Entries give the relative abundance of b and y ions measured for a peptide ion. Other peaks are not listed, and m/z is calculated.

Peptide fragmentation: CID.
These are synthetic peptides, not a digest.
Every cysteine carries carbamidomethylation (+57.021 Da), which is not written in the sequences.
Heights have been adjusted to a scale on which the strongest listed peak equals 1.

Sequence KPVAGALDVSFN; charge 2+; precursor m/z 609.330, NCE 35
(226.155 0.028) [b2] (280.129 0.283) [y2] (319.205 0.003) [b7++] (325.223 0.115) [b3] (367.161 0.274) [y3] (376.719 0.016) [b8++]
(396.261 0.107) [b4] (426.253 0.018) [b9++] (453.282 0.031) [b5] (466.230 0.118) [y4] (469.769 0.096) [b10++] (524.319 0.170) [b6]
(543.303 0.370) [b11++] (581.257 0.171) [y5] (637.403 0.293) [b7] (694.341 0.106) [y6] (752.430 0.243) [b8] (765.378 0.035) [y7]
(822.399 0.108) [y8] (851.499 1.000) [b9] (893.436 0.171) [y9] (938.531 0.785) [b10] (992.505 0.039) [y10] (1085.599 0.926) [b11]
(1089.557 0.005) [y11]

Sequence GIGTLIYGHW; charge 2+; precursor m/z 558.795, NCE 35
(171.113 0.060) [b2] (205.097 0.090) [y1] (228.134 0.039) [b3] (329.182 0.199) [b4] (342.156 0.206) [y2] (394.708 0.018) [y6++]
(399.178 0.417) [y3] (442.266 0.435) [b5] (445.232 0.011) [y7++] (456.751 0.046) [b9++] (473.743 0.083) [y8++] (530.285 0.073) [y9++]
(562.241 0.033) [y4] (675.325 1.000) [y5] (718.413 0.198) [b7] (775.435 0.026) [b8] (788.409 0.435) [y6] (889.457 0.082) [y7]
(912.494 0.161) [b9] (946.478 0.522) [y8]

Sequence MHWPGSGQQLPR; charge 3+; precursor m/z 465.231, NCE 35
(175.119 0.037) [y1] (193.132 0.005) [y3++] (228.097 0.006) [b3++] (257.161 0.102) [y4++] (269.107 0.095) [b2] (272.172 0.495) [y2]
(276.623 0.005) [b4++] (305.134 0.023) [b5++] (321.190 0.092) [y5++] (348.650 0.063) [b6++] (349.701 0.118) [y6++] (377.160 0.134) [b7++]
(385.256 0.759) [y3] (393.217 0.072) [y7++] (421.728 0.030) [y8++] (441.190 0.700) [b8++] (455.186 0.213) [b3] (505.219 0.463) [b9++]
(513.314 1.000) [y4] (561.761 0.584) [b10++] (563.294 0.117) [y10++] (609.260 0.078) [b5] (610.287 0.058) [b11++] (631.823 0.012) [y11++]
(641.373 0.122) [y5] (696.292 0.133) [b6] (698.394 0.043) [y6] (753.314 0.096) [b7] (785.426 0.011) [y7] (842.448 0.013) [y8]
(881.372 0.074) [b8] (1009.431 0.011) [b9] (1122.515 0.001) [b10]

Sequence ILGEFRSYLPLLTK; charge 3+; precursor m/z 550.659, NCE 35
(227.175 0.059) [b2] (248.160 0.001) [y2] (284.197 0.004) [b3] (286.194 0.006) [y5++] (342.736 0.002) [y6++] (358.708 0.003) [b6++]
(361.245 0.001) [y3] (402.224 0.003) [b7++] (413.239 0.007) [b4] (424.268 0.001) [y7++] (474.329 0.003) [y4] (483.756 0.012) [b8++]
(540.298 0.016) [b9++] (545.835 0.001) [y9++] (560.308 0.001) [b5] (571.381 0.029) [y5] (588.824 0.002) [b10++] (619.369 0.037) [y10++]
(645.366 0.001) [b11++] (683.890 0.005) [y11++] (684.465 0.015) [y6] (712.401 1.000) [y12++] (716.409 0.003) [b6] (752.432 0.002) [b13++]
(768.943 0.147) [y13++] (803.441 0.001) [b7] (847.529 0.001) [y7] (934.561 0.003) [y8] (966.504 0.007) [b8] (1079.588 0.001) [b9]
(1176.641 0.001) [b10] (1289.725 0.001) [b11]

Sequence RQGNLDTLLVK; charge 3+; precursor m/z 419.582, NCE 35
(143.087 0.034) [b2++] (147.113 0.170) [y1] (180.136 0.023) [y3++] (228.619 0.343) [b4++] (236.678 0.025) [y4++] (246.181 0.201) [y2]
(285.161 0.879) [b5++] (285.167 0.879) [b2] (287.202 0.189) [y5++] (342.188 0.072) [b3] (342.675 0.924) [b6++] (344.716 0.222) [y6++]
(359.265 0.457) [y3] (393.199 0.295) [b7++] (401.258 0.991) [y7++] (449.741 0.203) [b8++] (456.231 1.000) [b4] (458.279 0.117) [y8++]
(472.349 0.268) [y4] (486.790 0.147) [y9++] (506.283 0.416) [b9++] (555.817 0.376) [b10++] (569.315 0.237) [b5] (573.397 0.914) [y5]
(684.342 0.062) [b6] (688.424 0.826) [y6] (785.390 0.028) [b7] (801.508 0.066) [y7] (898.474 0.004) [b8] (915.551 0.001) [y8]
(972.572 0.001) [y9] (1011.558 0.003) [b9]

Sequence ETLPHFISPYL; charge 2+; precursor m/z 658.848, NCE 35
(231.098 0.022) [b2] (289.650 0.003) [b5++] (295.165 0.177) [y2] (344.182 0.028) [b3] (363.184 0.001) [b6++] (392.218 1.000) [y3]
(441.234 0.017) [b4] (463.243 0.016) [b8++] (479.250 0.853) [y4] (487.261 0.040) [y8++] (511.769 0.145) [b9++] (543.803 0.135) [y9++]
(578.293 0.094) [b5] (592.334 0.178) [y5] (593.301 0.726) [b10++] (725.362 0.063) [b6] (739.403 0.048) [y6] (838.446 0.631) [b7]
(876.461 0.009) [y7] (925.478 0.792) [b8] (973.514 0.299) [y8] (1022.531 0.020) [b9] (1086.598 0.070) [y9] (1185.594 0.096) [b10]
(1187.646 0.001) [y10]

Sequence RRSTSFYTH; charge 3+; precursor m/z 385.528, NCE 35
(129.066 0.028) [y2++] (156.077 0.710) [y1] (157.108 0.074) [b2++] (200.624 0.022) [b3++] (251.148 0.017) [b4++] (257.124 0.076) [y2]
(284.132 0.022) [y4++] (294.664 0.026) [b5++] (313.210 0.012) [b2] (327.648 0.019) [y5++] (368.198 0.210) [b6++] (378.172 0.002) [y6++]
(420.188 0.061) [y3] (449.730 0.305) [b7++] (500.254 1.000) [b8++] (567.256 0.045) [y4] (588.321 0.003) [b5] (654.288 0.019) [y5]
(735.390 0.012) [b6] (755.336 0.010) [y6] (842.368 0.003) [y7] (898.453 0.009) [b7]

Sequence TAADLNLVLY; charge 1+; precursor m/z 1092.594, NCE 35
(359.156 0.016) [b4] (394.234 0.007) [y3] (472.240 0.032) [b5] (507.318 0.021) [y4] (586.283 0.043) [b6] (621.361 0.036) [y5]
(699.367 0.213) [b7] (734.445 0.023) [y6] (798.436 0.943) [b8] (849.472 0.033) [y7] (911.520 1.000) [b9] (920.509 0.012) [y8]

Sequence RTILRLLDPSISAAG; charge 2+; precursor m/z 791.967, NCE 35
(258.156 0.002) [b2] (305.146 0.004) [y4] (371.240 0.009) [b3] (418.230 0.019) [y5] (433.800 0.015) [b7++] (484.324 0.011) [b4]
(491.314 0.479) [b8++] (505.262 0.013) [y6] (550.309 0.011) [y11++] (583.356 0.020) [b10++] (602.314 0.716) [y7] (640.425 0.057) [b5]
(663.393 0.018) [y13++] (683.414 0.032) [b12++] (713.917 0.019) [y14++] (717.341 0.330) [y8] (718.933 0.075) [b13++] (830.425 0.004) [y9]
(866.593 0.025) [b7] (943.509 0.033) [y10] (981.620 1.000) [b8] (1078.673 0.002) [b9] (1099.611 0.002) [y11] (1165.705 0.001) [b10]
(1212.695 0.003) [y12] (1278.789 0.005) [b11] (1325.779 0.034) [y13] (1365.821 0.002) [b12] (1426.826 0.008) [y14]

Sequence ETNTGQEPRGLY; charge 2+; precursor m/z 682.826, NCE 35
(231.098 0.010) [b2] (295.165 0.012) [y2] (345.140 0.012) [b3] (352.187 0.010) [y3] (446.188 0.034) [b4] (460.235 0.004) [y8++]
(503.210 0.020) [b5] (507.236 0.002) [b9++] (508.288 0.029) [y4] (510.759 0.040) [y9++] (535.747 0.016) [b10++] (567.781 0.130) [y10++]
(592.289 0.358) [b11++] (605.341 1.000) [y5] (618.304 0.029) [y11++] (631.268 0.054) [b6] (734.383 0.424) [y6] (760.311 0.099) [b7]
(857.364 0.005) [b8] (862.442 0.103) [y7] (919.463 0.303) [y8] (1013.465 0.026) [b9] (1020.511 0.106) [y9] (1070.486 0.009) [b10]
(1134.554 0.037) [y10] (1183.570 0.017) [b11] (1235.601 0.001) [y11]

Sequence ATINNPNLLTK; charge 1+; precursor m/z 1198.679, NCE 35
(361.245 0.015) [y3] (400.219 0.007) [b4] (474.329 0.072) [y4] (514.262 0.055) [b5] (588.372 0.034) [y5] (611.315 0.029) [b6]
(685.424 1.000) [y6] (725.358 0.070) [b7] (799.467 0.255) [y7] (838.442 0.296) [b8] (913.510 0.262) [y8] (951.526 0.231) [b9]
(1026.594 0.148) [y9] (1052.573 0.129) [b10] (1127.642 0.027) [y10]

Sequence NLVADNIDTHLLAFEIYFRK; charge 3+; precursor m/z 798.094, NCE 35
(228.134 0.048) [b2] (303.214 0.012) [y2] (307.176 0.006) [y4++] (327.203 0.280) [b3] (398.240 0.045) [b4] (428.240 0.016) [y6++]
(450.282 0.018) [y3] (501.774 0.031) [y7++] (513.267 0.027) [b5] (537.293 0.023) [y8++] (547.267 0.035) [b10++] (593.835 0.024) [y9++]
(603.809 0.028) [b11++] (613.346 0.083) [y4] (627.310 0.047) [b6] (650.377 0.040) [y10++] (660.351 0.071) [b12++] (718.906 0.031) [y11++]
(726.430 0.122) [y5] (740.394 0.105) [b7] (769.404 0.261) [b14++] (769.430 0.261) [y12++] (826.943 0.142) [y13++] (833.925 0.040) [b15++]
(855.421 0.050) [b8] (855.472 0.050) [y6] (883.485 0.226) [y14++] (890.467 0.029) [b16++] (940.507 0.518) [y15++] (956.468 0.033) [b9]
(971.999 0.051) [b17++] (998.020 1.000) [y16++] (1002.541 0.068) [y7] (1045.533 0.023) [b18++] (1073.578 0.101) [y8] (1093.527 0.026) [b10]
(1186.662 0.016) [y9] (1206.611 0.015) [b11] (1299.746 0.009) [y10] (1319.695 0.021) [b12] (1390.733 0.011) [b13] (1436.805 0.005) [y11]
(1537.801 0.020) [b14] (1537.853 0.020) [y12] (1880.006 0.003) [y15]

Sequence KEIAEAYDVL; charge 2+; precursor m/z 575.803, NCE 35
(231.170 0.048) [y2] (258.145 0.018) [b2] (286.158 0.003) [b5++] (346.197 0.049) [y3] (371.229 0.068) [b3] (403.208 0.006) [b7++]
(442.266 0.091) [b4] (460.722 0.194) [b8++] (509.261 0.079) [y4] (510.256 1.000) [b9++] (571.309 0.007) [b5] (580.298 0.001) [y5]
(642.346 0.119) [b6] (709.340 0.038) [y6] (780.377 0.037) [y7] (805.409 0.177) [b7] (893.461 0.009) [y8] (920.436 0.422) [b8]
(1019.504 0.490) [b9] (1022.504 0.002) [y9]

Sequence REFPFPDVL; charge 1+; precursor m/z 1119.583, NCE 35
(433.219 0.019) [b3] (443.250 0.018) [y4] (530.272 0.001) [b4] (590.318 0.007) [y5] (677.341 0.032) [b5] (687.371 0.023) [y6]
(774.393 0.018) [b6] (834.440 0.036) [y7] (889.420 1.000) [b7] (988.489 0.064) [b8]